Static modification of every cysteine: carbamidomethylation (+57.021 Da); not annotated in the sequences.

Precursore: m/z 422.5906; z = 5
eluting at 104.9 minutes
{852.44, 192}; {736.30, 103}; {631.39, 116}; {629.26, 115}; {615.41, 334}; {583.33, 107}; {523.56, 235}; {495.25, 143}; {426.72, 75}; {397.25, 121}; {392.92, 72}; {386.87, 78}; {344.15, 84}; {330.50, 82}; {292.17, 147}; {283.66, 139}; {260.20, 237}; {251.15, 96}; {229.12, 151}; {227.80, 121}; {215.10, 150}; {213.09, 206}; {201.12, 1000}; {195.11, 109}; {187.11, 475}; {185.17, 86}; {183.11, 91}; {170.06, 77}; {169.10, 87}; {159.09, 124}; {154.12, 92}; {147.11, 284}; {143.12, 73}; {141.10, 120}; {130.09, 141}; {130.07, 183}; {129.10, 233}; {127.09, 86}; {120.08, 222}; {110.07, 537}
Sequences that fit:
  VDIDVPDVDVHGPDWHLK with an iron(III) ion in place of three protons (+52.911 Da) (unlocalised) (prob. 0.40)
  another sequence or form (prob. 0.60)
Observed mass: 2107.917 Da
Labelled peaks: 201.12 = int DI-CO; 110.07 = immonium H; 187.11 = a2; 147.11 = y1; 260.20 = y2; 129.10 = y1-H2O; 213.09 = int PD; 852.44 = y7; 229.12 = int DI; 215.10 = b2; 292.17 = y4 2+; 495.25 = y8 2+; 130.09 = y1-NH3; 283.66 = y4-NH3 2+; 159.09 = immonium W; 397.25 = y3; 629.26 = b11 2+; 195.11 = y4 3+; 583.33 = y4; 251.15 = int HL; 344.15 = int DID; 330.50 = y8 3+; 426.72 = y7 2+

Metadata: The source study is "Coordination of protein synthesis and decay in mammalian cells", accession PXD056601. This one is from Mus musculus. The proteins had been digested by trypsin. Spectra were acquired by HCD fragmentation; the instrument was Orbitrap Exploris 480.